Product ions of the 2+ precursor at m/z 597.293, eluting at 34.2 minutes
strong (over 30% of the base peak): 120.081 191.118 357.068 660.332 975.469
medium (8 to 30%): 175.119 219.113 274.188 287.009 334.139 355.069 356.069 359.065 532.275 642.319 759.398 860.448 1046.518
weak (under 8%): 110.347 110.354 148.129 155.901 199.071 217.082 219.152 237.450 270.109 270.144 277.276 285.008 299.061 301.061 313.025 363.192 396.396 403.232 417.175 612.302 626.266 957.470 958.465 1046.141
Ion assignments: 175.119 is y1 +R
Interpretation: M(ox)WTVKEPMR (confidence 35%) or MWTVKEPM(ox)R (confidence 15%) or none of these (confidence 50%)
These differ only in where the modification sits.

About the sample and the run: This sample is of Homo sapiens origin. Dissociation method: HCD.